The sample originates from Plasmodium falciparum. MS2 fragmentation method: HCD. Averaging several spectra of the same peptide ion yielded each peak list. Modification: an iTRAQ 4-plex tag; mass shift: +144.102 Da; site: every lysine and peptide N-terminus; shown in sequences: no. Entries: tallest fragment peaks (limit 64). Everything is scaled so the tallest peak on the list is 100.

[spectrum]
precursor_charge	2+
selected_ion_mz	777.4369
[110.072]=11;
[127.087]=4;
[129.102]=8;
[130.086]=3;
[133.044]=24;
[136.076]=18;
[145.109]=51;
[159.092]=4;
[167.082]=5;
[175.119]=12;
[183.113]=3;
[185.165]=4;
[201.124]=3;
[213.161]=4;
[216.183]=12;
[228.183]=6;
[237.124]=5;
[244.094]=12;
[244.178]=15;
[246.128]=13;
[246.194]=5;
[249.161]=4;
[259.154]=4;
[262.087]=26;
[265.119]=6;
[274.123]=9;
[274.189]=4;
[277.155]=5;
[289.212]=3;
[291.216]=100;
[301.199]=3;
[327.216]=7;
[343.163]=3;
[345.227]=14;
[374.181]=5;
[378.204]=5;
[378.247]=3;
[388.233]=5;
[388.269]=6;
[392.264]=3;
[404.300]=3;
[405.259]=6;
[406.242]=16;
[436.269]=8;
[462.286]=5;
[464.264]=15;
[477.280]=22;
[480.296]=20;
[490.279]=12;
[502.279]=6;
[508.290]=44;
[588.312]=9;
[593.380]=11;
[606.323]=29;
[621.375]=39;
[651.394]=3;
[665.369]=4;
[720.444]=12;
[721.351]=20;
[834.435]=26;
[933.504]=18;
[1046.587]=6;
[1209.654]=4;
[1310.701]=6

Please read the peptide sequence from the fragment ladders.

Since the precursor at m/z 777.4369 has charge 2+, its neutral mass is 1552.859 Da.

y ions in order from the C-terminus, measured from water plus a proton (19.018):
y1 291.216: +272.198 = K(+144.10)
y2 406.242: +115.026 = D
y3 477.280: +71.038 = A
y4 606.323: +129.043 = E
y5 721.351: +115.028 = D
y6 834.435: +113.084 = L/I
y7 933.504: +99.069 = V
y8 1046.587: +113.083 = L/I
y9 1209.654: +163.067 = Y
y10 1310.701: +101.047 = T
Spacing between the final y ion and MH+: 243.17 = V with the terminal +144.10

Take a proton (1.007) as the start and read the b series from the N-terminus:
b1 244.178: +243.171 = V with the terminal +144.10
b2 345.227: +101.049 = T
b3 508.290: +163.063 = Y
b4 621.375: +113.085 = L/I
b5 720.444: +99.069 = V

Sequence matched: VTYLVLDEADK (theoretical mass 1552.859 Da). Telling L from I takes more than these masses.

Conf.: near certain
Ions assigned: y1 +K at 291.216, y2 +D at 406.242, y3 +A at 477.280, y4 +E at 606.323, y5 +D at 721.351, y6 +L at 834.435, y7 +V at 933.504, y8 +L at 1046.587, y9 +Y at 1209.654, y10 +T at 1310.701, b1 +V at 244.178, b2 +T at 345.227, b3 +Y at 508.290, b4 +L at 621.375, b5 +V at 720.444, y1-NH3 at 274.189, y2-H2O at 388.233, y4-H2O at 588.312, b2-H2O at 327.216, b3-H2O at 490.279, a1 at 216.183, a3 at 480.296, a4 at 593.380, internal LV-CO at 185.165, internal LV at 213.161, internal TY-CO at 237.124, internal YL-CO at 249.161, internal TY at 265.119, internal YL at 277.155, internal TYL at 378.204, Imm-Y at 136.076, cleaved tag at 145.109